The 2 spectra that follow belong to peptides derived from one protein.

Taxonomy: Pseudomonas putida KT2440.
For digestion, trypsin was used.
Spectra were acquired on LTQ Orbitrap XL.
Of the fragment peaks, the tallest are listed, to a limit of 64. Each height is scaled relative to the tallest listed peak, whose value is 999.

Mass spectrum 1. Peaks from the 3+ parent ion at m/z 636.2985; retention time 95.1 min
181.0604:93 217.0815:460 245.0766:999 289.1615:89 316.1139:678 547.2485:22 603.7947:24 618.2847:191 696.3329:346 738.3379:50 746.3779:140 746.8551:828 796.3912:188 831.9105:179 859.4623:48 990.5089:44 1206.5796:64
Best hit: DEAVTGQSEMLKAEENR
Conf.: very high, 99%
Alternative assignments: none
Assigned peaks: a2 at 217.0815, b2 at 245.0766, y2 at 289.1615, b3 at 316.1139, y4 at 547.2485, y10++ at 603.7947, y5 at 618.2847, y12++ at 696.3329, y13-NH3++ at 738.3379, y6 at 746.3779, y13++ at 746.8551, y14++ at 796.3912, y15++ at 831.9105, y7 at 859.4623, y8 at 990.5089, y10 at 1206.5796

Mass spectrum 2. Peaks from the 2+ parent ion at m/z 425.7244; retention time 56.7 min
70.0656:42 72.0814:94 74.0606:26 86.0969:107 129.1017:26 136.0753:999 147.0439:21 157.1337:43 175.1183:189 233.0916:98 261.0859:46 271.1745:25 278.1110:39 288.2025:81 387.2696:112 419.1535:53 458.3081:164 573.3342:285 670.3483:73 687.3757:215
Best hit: YNDAVIR
Conf.: very high, 99%
Alternative assignments: none
Assigned peaks: imm V at 72.0814, imm L/I at 86.0969, imm Y at 136.0753, y1 at 175.1183, b2-NH3 at 261.0859, y2-NH3 at 271.1745, b2 at 278.1110, y2 at 288.2025, y3 at 387.2696, y4 at 458.3081, y5 at 573.3342, y6-NH3 at 670.3483, y6 at 687.3757

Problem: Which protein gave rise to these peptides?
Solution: Small ribosomal subunit protein bS6 (rpsF, Q88DE8).

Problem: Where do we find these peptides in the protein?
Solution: YNDAVIR (80-86), DEAVTGQSEMLKAEENR (93-109).

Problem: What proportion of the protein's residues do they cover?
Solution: Residues covered: 24; residues in the protein: 141; coverage: 17%.